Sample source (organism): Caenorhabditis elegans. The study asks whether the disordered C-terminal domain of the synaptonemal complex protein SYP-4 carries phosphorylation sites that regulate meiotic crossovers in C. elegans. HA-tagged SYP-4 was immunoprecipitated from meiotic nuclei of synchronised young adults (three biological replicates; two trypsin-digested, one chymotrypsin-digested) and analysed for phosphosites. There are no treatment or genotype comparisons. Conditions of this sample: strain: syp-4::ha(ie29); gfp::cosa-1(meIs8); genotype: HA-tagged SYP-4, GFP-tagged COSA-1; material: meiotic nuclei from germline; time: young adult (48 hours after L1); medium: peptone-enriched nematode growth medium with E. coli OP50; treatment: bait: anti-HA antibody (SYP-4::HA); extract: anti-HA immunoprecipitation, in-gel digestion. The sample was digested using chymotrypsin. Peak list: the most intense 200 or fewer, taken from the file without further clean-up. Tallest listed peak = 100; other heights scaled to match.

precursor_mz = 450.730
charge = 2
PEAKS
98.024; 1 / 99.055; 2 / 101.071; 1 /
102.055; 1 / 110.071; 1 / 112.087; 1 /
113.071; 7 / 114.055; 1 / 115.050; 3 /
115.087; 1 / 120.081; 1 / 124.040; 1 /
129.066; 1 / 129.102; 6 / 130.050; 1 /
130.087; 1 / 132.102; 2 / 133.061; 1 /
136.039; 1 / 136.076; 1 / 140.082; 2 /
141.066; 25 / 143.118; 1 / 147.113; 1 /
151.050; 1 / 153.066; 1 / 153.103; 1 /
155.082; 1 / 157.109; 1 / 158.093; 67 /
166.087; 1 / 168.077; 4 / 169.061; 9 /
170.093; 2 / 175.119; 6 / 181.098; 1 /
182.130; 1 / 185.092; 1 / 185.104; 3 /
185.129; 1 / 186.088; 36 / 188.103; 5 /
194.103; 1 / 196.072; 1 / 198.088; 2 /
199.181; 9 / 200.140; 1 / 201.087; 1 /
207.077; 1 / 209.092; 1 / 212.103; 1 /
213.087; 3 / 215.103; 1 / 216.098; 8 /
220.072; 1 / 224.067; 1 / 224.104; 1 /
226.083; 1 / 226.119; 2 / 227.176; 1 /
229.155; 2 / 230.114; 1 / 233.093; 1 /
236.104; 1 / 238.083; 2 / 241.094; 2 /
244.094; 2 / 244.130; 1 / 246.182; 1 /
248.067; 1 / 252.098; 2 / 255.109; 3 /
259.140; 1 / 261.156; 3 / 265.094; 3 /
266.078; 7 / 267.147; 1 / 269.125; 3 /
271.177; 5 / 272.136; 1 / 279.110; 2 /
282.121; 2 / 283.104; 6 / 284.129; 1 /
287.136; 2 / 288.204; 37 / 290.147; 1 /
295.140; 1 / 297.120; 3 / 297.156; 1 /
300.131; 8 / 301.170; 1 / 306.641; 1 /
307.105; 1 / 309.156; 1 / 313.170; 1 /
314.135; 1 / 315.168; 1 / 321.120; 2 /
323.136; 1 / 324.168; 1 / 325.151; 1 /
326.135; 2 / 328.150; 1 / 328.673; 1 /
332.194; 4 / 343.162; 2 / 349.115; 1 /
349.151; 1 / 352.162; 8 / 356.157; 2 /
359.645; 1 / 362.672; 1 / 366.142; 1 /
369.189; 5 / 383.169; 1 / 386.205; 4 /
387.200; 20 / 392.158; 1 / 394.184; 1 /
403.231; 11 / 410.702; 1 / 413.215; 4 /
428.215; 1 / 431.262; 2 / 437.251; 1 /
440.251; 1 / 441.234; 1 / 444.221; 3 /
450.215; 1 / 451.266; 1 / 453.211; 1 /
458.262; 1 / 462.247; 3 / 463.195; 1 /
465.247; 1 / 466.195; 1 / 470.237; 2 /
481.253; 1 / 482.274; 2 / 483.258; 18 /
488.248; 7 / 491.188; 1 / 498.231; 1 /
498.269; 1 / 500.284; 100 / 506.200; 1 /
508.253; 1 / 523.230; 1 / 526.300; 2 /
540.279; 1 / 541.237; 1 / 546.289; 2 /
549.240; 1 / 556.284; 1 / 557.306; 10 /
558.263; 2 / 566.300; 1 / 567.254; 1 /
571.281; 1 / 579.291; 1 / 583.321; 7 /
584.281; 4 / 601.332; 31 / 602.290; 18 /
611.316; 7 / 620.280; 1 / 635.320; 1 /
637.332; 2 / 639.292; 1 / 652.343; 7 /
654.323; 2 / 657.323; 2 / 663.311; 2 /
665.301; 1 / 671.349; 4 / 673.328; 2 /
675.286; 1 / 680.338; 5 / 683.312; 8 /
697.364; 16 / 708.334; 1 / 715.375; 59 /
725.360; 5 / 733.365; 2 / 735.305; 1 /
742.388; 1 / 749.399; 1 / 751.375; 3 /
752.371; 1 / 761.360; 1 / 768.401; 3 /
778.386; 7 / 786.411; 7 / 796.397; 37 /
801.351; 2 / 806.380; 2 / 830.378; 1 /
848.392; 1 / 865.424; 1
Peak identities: 112.087 -> immonium R-NH3, 132.102 -> y1+, 158.093 -> a2+, 168.077 -> b2-H2O+, 169.061 -> b2-NH3+, 185.092 -> internal-PD-CO, 186.088 -> b2+, 188.103 -> internal-NT-CO, 198.088 -> internal-NT-H2O, 213.087 -> internal-PD, 216.098 -> internal-NT, 269.125 -> internal-ANT-H2O, 271.177 -> y2-NH3+, 272.136 -> a3+, 282.121 -> b3-H2O+, 283.104 -> b3-NH3+, 287.136 -> internal-ANT, 288.204 -> y2+, 300.131 -> b3+, 301.170 -> y5++, 314.135 -> internal-TPD, 369.189 -> internal-PDR, 383.169 -> b4-H2O+, 386.205 -> y3-NH3+, 403.231 -> y3+, 470.237 -> a5+, 482.274 -> y4-H2O+, 483.258 -> y4-NH3+, 498.231 -> b5+, 500.284 -> y4+, 583.321 -> y5-H2O+, 601.332 -> y5+, 697.364 -> y6-H2O+, 715.375 -> y6+, 768.401 -> y7-H2O+, 786.411 -> y7+
Top candidate: NANTPDRL
Confidence in the match: 99%
Modifications: none | Molecular formula: C36H61N13O14 | Theoretical neutral mass: 899.4461 Da | Intensity explained: 56% | Bonds covered: 7 of 7 | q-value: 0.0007 | Taxon: Bos taurus | Observed mass: 899.445 Da | Order not shown by the fragments: none